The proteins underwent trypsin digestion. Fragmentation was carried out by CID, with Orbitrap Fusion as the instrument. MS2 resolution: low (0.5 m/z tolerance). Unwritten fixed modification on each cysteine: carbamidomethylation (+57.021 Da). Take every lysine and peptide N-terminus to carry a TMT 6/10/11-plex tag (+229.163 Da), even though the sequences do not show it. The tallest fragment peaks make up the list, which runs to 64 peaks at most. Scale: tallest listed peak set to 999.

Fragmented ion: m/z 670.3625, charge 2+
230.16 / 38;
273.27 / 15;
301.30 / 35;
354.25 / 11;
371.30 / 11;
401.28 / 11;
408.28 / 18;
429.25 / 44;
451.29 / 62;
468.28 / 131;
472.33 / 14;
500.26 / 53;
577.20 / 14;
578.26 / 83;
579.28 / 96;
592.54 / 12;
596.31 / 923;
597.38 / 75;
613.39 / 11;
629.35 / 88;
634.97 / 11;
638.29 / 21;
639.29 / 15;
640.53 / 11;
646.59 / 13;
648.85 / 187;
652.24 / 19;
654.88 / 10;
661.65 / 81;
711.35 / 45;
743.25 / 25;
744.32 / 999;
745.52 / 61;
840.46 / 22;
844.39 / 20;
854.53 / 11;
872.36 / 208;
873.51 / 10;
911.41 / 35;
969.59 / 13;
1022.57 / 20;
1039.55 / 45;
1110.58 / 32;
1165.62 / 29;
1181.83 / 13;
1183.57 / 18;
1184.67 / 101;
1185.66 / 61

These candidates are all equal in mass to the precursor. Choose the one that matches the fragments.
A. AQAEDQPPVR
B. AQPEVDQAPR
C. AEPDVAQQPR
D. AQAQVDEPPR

Answer A: AQAEDQPPVR. Totals of matched b and y ions: 15 for A, 6 for B, 3 for C and 8 for D.

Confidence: 0.99
Matched peaks: 468.28 -> y4 | 596.31 -> y5 | 711.35 -> y6 | 840.46 -> y7 | 911.41 -> y8 | 1039.55 -> y9 | 301.30 -> b1 | 429.25 -> b2 | 500.26 -> b3 | 629.35 -> b4 | 744.32 -> b5 | 872.36 -> b6 | 1165.62 -> b9 | 451.29 -> y4-17 | 578.26 -> y5-18 | 579.28 -> y5-17 | 1022.57 -> y9-17 | 401.28 -> a2 | 472.33 -> a3 | 661.65 -> prec-18^2 | 597.38 -> y5 iso1 | 873.51 -> b6 iso1